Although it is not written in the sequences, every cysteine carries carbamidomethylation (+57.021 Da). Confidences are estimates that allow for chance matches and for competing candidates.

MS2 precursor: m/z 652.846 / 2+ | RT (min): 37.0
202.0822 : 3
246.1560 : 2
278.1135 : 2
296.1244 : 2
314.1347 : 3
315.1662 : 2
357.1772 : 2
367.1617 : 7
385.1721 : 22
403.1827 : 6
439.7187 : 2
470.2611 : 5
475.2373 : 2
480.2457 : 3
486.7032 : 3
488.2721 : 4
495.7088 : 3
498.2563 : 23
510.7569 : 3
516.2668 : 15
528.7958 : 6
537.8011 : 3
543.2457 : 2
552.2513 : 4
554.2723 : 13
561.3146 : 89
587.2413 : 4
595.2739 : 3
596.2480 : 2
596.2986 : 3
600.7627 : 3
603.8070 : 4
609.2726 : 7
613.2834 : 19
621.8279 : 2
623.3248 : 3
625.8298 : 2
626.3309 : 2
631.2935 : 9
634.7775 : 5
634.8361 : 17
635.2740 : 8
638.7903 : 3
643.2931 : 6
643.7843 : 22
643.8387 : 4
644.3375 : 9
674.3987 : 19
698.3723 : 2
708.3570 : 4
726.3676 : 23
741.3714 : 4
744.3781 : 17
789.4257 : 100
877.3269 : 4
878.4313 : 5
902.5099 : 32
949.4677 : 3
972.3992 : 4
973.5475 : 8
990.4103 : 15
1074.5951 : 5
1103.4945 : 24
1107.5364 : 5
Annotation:
246.16 y2
561.31 y5
674.40 y6
789.43 y7
902.51 y8
973.55 y9
1074.60 y10
537.80 y10++
403.18 b4
516.27 b5
631.29 b6
744.38 b7
528.80 y10-H2O++
314.13 b3-H2O
385.17 b4-H2O
498.26 b5-H2O
613.28 b6-H2O
726.37 b7-H2O
488.27 a5
643.84 parent-H2O++
644.34 parent-NH3++
Top candidate: ETTAIDIPFAAR
Match probability: 99%
Modifications: none
Formula: C58H93N15O19
Monoisotopic mass: 1303.6772 Da
Matched intensity: 65%
Cleavages seen: 7 of 11
Protein: Putative aldehyde dehydrogenase AldA (aldA, Q99X54)
Location: 106-117
Residues the ladder does not order: E1-T2, P8-A10, A11-R12

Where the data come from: Sample from Staphylococcus aureus. Recorded for this sample: strain: USA300 JE2; material: cells; medium: tryptic soy agar with 100 mM MgCl2; time: 24 h growth; extract: streptavidin enrichment of probe-labelled proteins. Enzyme: trypsin. Mass spectrometer LTQ Orbitrap, fragmentation CID.